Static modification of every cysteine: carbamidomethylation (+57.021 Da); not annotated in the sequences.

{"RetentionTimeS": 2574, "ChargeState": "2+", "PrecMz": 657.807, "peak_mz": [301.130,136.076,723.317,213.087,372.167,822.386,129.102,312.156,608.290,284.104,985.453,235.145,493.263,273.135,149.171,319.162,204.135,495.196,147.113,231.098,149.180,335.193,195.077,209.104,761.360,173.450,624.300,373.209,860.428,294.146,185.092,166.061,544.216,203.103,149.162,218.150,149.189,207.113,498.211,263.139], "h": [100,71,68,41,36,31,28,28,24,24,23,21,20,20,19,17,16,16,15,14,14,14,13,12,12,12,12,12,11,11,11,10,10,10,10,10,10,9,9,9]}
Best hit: ETVYVN(deam)DGTTSK
Match probability: 0.99
Mods: deamidation on N6; Backbone bonds with an ion: 8 of 11; Protein: MORN repeat protein (HMPREF0397_0957, D5RCM2); Residues: 99-110; Species: Fusobacterium nucleatum; Measured neutral mass: 1313.599 Da; Residues the ladder does not order: E1-T2, G8-T9, T10-S11
Peaks accounted for: 129.102 (y(1)-H2O+), 136.076 (immonium Y), 147.113 (y(1)+), 203.103 (a(2)+), 213.087 (b(2)-H2O+), 231.098 (b(2)+), 235.145 (VY-CO internal), 263.139 (VY internal), 312.156 (b(3)-H2O+), 335.193 (y(3)+), 493.263 (y(5)+), 608.290 (y(6)+), 723.317 (y(7)+), 822.386 (y(8)+), 985.453 (y(9)+)

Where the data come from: The sample originates from Fusobacterium nucleatum subsp. nucleatum ATCC 23726. The protease here was trypsin. Peptides were fragmented with HCD and the spectra were recorded on Orbitrap Fusion.